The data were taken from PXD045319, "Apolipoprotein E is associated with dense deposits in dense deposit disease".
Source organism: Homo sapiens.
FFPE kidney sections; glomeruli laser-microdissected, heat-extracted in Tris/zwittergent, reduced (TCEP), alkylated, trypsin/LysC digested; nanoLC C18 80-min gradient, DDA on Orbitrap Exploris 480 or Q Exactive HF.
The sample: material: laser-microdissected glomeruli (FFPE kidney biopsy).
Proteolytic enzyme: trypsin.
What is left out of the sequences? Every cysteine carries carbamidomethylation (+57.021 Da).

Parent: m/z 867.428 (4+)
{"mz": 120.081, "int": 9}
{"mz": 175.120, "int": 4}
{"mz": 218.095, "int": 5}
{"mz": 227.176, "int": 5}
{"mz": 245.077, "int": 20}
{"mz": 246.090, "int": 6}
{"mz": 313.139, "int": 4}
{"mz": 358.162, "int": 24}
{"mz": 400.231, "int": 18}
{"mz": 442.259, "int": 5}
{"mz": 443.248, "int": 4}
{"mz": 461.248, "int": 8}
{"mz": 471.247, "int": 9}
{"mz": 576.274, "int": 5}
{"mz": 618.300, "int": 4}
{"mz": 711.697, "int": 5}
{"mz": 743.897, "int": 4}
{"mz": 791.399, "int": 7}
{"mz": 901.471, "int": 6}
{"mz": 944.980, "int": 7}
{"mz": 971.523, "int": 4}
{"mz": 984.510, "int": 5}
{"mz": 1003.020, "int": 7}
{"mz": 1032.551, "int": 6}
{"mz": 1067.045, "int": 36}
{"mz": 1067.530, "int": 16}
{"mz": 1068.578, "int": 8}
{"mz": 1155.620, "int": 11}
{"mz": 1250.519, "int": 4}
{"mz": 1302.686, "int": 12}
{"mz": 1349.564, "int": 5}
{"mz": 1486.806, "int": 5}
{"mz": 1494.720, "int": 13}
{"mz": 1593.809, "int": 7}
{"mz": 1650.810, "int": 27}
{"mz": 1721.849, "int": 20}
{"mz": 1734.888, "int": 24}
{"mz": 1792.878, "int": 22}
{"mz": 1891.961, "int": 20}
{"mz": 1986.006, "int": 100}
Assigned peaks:
mz,ion
175.12,y1
461.25,y4
576.27,y5
791.40,y7
1032.55,y10
1494.72,y14
1593.81,y15
1650.81,y16
1721.85,y17
1792.88,y18
1891.96,y19
1003.02,y20²⁺
246.09,b2
618.30,b6
1250.52,b12
1349.56,b13
218.10,a2
120.08,F immonium
Candidates, best first:
  NMITGTSQADCAVLIVAAGVGEFEAGISKN(deam)GQTR, 0.90
Mods: deamidation on N30
Formula: C145H240N42O52S2
Bond coverage: 16 of 33
Precursor neutral mass: 3465.683 Da